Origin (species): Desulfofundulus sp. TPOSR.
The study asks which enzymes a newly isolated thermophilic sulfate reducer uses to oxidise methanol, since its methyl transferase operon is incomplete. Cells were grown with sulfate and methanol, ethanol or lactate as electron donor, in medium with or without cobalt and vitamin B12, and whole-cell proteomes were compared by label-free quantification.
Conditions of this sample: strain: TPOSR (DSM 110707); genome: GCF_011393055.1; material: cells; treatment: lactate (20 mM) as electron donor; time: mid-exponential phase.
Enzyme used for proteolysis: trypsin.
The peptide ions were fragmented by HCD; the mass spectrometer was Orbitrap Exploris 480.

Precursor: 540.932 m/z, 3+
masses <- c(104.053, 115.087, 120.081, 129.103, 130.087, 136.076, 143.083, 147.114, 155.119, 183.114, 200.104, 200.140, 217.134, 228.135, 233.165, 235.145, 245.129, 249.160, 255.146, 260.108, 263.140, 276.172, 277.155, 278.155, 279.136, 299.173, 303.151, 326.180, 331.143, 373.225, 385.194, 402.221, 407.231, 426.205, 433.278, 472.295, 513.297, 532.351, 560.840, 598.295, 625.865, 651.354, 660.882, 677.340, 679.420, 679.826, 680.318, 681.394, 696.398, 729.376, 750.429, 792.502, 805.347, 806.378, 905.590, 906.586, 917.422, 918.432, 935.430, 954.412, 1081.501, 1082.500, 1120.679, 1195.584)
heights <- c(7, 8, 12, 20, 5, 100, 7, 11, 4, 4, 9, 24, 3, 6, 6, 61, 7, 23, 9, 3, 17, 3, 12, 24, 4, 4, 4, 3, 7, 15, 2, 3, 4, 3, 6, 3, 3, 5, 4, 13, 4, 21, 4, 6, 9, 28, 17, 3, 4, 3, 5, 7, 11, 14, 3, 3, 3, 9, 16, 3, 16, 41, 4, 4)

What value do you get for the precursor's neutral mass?
A neutral mass of 1619.774 Da follows from (m/z − 1.00728) × 3.

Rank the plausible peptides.
  YVYLFEEGRADMK: secure, 99%

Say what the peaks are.
147.114 y_1, 278.155 y_2, 677.340 y_6, 935.430 y_8, 1082.500 y_9, 1195.584 y_10, 598.295 y_10^2+, 679.826 y_11^2+, 263.140 b_2, 426.205 b_3, 129.103 y_1-H2O, 130.087 y_1-NH3, 917.422 y_8-H2O, 245.129 b_2-H2O, 235.145 a_2, 249.160 int. YL-CO, 277.155 int. YL, 104.053 imm(M), 120.081 imm(F), 136.076 imm(Y)
Probable co-eluting peptide: NLAAEGGTILFVGTKK, 3+, precursor 540.31. Ions: 228.135 b_2, 299.173 b_3, 433.278 y_4, 532.351 y_5, 679.420 y_6, 792.502 y_7, 905.590 y_8, 1120.679 y_11